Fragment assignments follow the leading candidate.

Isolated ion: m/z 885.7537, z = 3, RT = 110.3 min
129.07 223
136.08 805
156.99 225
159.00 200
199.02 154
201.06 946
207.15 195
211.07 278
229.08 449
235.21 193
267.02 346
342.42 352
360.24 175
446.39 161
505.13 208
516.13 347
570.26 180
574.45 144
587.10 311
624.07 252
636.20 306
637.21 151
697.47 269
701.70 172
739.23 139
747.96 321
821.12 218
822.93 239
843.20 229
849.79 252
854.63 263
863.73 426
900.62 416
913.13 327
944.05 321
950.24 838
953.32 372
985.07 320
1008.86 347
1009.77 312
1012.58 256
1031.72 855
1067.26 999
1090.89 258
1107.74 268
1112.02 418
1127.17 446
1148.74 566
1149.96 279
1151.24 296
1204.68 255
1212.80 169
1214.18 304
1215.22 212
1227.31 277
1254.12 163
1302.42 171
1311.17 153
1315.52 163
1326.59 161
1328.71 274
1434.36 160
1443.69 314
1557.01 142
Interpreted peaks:
- y4, 446.39
- y11, 1328.71
- y12, 1443.69
- y13, 1557.01
- y14^2, 843.20
- y15^2, 900.62
- y16^2, 950.24
- y17^2, 1031.72
- y18^2, 1067.26
- y19^2, 1148.74
- y20^2, 1214.18
- b2, 229.08
- b3, 360.24
- b10, 1212.80
- y1-18, 156.99
- b2-18, 211.07
- b4-18, 505.13
- b6-18, 739.23
- b8-18, 953.32
- a2, 201.06
- imm. Y, 136.08
Candidate sequences:
  EVMYAYVDQLDFCEKEFVSALR, 99%
PTMs: none
Chemical formula: C120H179N27O37S2
Monoisotopic mass: 2654.2397 Da
Precursor error: -0.1 ppm
Protein: Brefeldin A-inhibited guanine nucleotide-exchange protein 2 (Arfgef2, A2A5R2)
Location: 713-734
Organism: Mus musculus
Measured neutral mass: 2654.239 Da

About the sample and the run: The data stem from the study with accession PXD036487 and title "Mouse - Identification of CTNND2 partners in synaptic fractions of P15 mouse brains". Source species: Mus musculus. The study seeks binding partners of the synaptic protein CTNND2 (delta-catenin) in developing synapses. Synaptic membrane fractions from postnatal day 15 mouse brains were immunoprecipitated with an anti-CTNND2 antibody or control rabbit IgG, and the bound proteins were identified by LC-MS/MS. The protease used was trypsin. Instrument and fragmentation method: Orbitrap Fusion, HCD. The fragment scans are low resolution (about ±0.5 m/z).